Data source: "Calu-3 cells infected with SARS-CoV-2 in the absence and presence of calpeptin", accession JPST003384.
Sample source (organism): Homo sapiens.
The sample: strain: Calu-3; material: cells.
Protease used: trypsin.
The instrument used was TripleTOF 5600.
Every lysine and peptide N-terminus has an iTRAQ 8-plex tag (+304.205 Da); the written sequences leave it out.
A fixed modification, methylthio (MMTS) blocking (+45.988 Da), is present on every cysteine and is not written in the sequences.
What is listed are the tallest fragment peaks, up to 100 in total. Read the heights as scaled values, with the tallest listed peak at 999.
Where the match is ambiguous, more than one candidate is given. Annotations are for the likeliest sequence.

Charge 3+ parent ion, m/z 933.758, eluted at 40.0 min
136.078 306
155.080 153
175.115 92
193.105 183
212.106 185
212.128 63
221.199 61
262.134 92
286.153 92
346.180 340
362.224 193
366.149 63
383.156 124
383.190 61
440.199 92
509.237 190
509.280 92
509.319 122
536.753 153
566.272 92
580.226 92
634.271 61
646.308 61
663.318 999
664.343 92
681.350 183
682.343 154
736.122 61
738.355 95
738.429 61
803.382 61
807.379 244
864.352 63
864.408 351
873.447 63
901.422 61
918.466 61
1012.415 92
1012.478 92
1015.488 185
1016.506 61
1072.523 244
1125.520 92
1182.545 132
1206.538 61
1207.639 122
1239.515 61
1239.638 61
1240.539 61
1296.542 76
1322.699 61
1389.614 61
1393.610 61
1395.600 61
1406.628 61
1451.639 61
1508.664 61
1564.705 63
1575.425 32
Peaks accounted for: 346.18 (y4), 509.24 (y5), 566.27 (y6), 663.32 (y7), 807.38 (y9), 864.41 (y10), 1125.52 (y12), 1182.55 (y13), 1393.61 (y16), 1564.71 (y19), 681.35 (b4), 901.42 (b6), 1015.49 (b7), 1406.63 (b12), 1389.61 (b12-NH3), 873.45 (a6), 155.08 (int(GP)), 136.08 (imm Y)
ID: GFGDGYNGYGGGPGGGNFGGSPGYGGGR (confidence 90%)
PTMs: only the fixed ones | Elemental formula: C115[13C]7H167N36[15N]O40 | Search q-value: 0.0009 | Source protein: Heterogeneous nuclear ribonucleoproteins A2/B1 (HNRNPA2B1, P22626) | Residues: 239-266 | Taxon: Homo sapiens